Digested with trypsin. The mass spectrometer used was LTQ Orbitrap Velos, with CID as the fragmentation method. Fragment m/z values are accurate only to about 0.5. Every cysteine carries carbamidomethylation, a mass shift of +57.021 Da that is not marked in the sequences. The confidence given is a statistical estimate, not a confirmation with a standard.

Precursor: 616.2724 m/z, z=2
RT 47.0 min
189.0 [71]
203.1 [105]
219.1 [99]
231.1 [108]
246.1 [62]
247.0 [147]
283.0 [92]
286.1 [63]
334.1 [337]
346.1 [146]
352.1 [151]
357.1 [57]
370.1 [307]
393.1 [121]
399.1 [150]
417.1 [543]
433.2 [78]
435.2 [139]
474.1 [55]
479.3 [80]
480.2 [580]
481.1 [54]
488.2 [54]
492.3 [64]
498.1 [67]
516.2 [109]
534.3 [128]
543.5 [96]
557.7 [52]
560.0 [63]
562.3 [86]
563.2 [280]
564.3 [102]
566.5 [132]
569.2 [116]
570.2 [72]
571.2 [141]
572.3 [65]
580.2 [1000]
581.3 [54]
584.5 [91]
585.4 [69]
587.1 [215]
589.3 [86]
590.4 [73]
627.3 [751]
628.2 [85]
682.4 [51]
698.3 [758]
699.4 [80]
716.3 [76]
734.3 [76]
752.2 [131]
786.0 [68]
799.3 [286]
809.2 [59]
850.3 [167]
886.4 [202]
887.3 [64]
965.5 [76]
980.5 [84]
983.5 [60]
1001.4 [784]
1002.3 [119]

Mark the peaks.
246.1 y2 | 393.1 y3 | 480.2 y4 | 627.3 y5 | 698.3 y6 | 799.3 y7 | 886.4 y8 | 1001.4 y9 | 231.1 b2 | 346.1 b3 | 433.2 b4 | 534.3 b5 | 752.2 b7 | 983.5 y9-H2O | 557.7 y10-H2O 2+ | 516.2 b5-H2O | 587.1 b6-H2O | 734.3 b7-H2O | 203.1 a2 | 481.1 y4 iso1 | 628.2 y5 iso1 | 699.4 y6 iso1 | 887.3 y8 iso1 | 1002.3 y9 iso1

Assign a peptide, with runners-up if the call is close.
1. VMDSTAFSM[+15.9949]AR: probable, 90%

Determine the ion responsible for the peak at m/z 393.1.
At m/z 393.1 the ion is y3, which denotes the last 3 residues (MAR), charge 1+.

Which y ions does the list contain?
y2, y3, y4, y5, y6, y7, y8 and y9.

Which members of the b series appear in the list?
b2, b3, b4, b5 and b7.

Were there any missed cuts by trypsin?
There are none.